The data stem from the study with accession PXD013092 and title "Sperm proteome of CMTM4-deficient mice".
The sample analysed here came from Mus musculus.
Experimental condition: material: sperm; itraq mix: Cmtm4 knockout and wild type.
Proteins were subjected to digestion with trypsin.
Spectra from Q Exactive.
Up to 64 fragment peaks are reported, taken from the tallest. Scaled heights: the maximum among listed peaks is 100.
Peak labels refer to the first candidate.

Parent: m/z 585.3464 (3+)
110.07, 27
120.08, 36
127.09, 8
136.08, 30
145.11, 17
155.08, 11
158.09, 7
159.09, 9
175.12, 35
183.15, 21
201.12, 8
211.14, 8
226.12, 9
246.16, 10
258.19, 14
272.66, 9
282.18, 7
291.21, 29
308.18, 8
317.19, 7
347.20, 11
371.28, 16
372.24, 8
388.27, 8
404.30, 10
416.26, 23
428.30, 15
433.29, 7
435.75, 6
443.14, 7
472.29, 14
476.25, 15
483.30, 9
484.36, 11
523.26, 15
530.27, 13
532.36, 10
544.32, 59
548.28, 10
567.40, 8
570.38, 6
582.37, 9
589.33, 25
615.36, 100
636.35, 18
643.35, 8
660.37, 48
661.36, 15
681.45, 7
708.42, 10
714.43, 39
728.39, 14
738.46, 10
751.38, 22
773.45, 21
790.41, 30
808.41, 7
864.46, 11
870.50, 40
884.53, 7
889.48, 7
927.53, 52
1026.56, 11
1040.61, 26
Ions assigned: 175.12 is y1 | 246.16 is y2 | 347.20 is y3 | 476.25 is y4 | 589.33 is y5 | 660.37 is y6 | 773.45 is y7 | 870.50 is y8 | 435.75 is y8^2 | 927.53 is y9 | 1040.61 is y10 | 317.19 is b2 | 416.26 is b3 | 544.32 is b4 | 615.36 is b5 | 714.43 is b6 | 884.53 is b8 | 158.09 is y1-NH3 | 388.27 is a3 | 127.09 is GP-CO internal | 155.08 is GP internal | 183.15 is PL-CO internal | 201.12 is TV internal | 211.14 is PL internal | 282.18 is PLA internal | 145.11 is tag ion
Best candidate: [iTRAQ4plex]-ATVQAVLGPLALETAR
How sure: very strong
Molecular formula: C75[13C]3H136N21[15N]O23
Calculated mass: 1753.0220 Da
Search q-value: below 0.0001
From protein: Sodium/hydrogen exchanger 9B1 (Slc9b1, Q8C0X2)
Protein positions: 492-507
Precursor neutral mass: 1753.017 Da